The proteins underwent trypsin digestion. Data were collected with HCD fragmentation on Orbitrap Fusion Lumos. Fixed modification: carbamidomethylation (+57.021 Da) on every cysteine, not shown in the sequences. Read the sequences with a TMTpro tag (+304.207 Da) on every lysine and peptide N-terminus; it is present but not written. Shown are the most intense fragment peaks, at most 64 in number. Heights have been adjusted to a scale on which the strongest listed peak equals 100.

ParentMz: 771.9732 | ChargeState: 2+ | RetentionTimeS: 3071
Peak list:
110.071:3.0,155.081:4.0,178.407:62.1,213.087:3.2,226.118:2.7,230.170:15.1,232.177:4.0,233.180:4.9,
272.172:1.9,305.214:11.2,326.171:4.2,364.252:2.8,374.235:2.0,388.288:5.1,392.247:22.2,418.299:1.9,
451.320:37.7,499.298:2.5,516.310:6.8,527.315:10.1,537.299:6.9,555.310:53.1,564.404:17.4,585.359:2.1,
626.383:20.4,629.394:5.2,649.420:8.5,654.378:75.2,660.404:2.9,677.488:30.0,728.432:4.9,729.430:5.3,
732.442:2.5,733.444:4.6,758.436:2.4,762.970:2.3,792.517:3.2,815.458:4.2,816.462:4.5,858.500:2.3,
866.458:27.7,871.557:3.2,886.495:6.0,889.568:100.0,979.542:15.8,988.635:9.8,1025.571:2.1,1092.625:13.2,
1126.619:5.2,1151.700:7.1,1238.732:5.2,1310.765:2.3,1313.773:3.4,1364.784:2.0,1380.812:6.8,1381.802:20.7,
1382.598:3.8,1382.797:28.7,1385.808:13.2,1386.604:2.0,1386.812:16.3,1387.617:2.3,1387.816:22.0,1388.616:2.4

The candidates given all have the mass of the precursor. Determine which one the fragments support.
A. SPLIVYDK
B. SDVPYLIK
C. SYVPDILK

(C)

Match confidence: 0.99
Fragment annotation:
- y5, 889.568
- b3, 654.378
- b2, 555.310
- y1, 451.320
- y3, 677.488
- b5, 866.458
- b1, 392.247
- a3, 626.383
- y2, 564.404
- b6, 979.542
- b7, 1092.625
- cleaved tag, 305.214
- a2, 527.315
- y6, 988.635
- y7, 1151.700
- b2-H2O, 537.299
- internal-PDI, 326.171
- y4, 792.517
- internal-PD, 213.087
- y5-H2O, 871.557
- a1, 364.252
- p-H2O++, 762.970